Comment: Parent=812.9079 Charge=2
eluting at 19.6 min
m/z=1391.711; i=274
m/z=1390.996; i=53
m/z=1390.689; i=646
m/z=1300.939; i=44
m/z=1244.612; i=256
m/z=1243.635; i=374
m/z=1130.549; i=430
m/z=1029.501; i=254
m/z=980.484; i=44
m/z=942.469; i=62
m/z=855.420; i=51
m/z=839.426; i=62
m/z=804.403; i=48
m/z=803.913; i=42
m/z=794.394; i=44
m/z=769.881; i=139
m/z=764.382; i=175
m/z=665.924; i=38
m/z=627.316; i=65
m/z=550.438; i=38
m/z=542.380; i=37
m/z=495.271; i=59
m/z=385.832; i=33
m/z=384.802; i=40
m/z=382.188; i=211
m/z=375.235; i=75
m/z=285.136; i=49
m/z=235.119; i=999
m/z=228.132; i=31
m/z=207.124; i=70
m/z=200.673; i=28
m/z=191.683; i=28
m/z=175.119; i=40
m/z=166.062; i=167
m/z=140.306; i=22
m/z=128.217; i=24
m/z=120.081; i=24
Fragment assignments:
ion	m/z
y1	175.119
y3	375.235
y5	627.316
y7	855.420
y8	942.469
y9	1029.501
y10	1130.549
y11	1243.635
y12	1390.689
y13(2+)	764.382
b2	235.119
b3	382.188
b4	495.271
b9-H2O	980.484
a2	207.124
precursor-H2O(2+)	803.913
precursor-NH3(2+)	804.403
internal-HF	285.136
imm(F)	120.081
Suggested sequence: PHFITSSVEHDSIR
Confidence: very high
Modified residues: none
Formula: C71H109N21O23
Theoretical neutral mass: 1623.8005 Da
Mass error: +0.4 ppm
Intensity explained: 73%
Taxon: Homo sapiens
Precursor neutral mass: 1623.801 Da

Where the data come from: Species of origin: Homo sapiens. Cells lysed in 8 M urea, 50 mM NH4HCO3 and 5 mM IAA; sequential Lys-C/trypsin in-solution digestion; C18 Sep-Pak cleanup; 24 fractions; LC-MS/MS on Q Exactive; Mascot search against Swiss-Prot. Sample conditions: run type: fraction series; strain: Hep3B; material: cells; health: hepatocellular carcinoma; method: Q Exactive, data-dependent LC-MS/MS; fraction: fraction 6. Fragmented by HCD.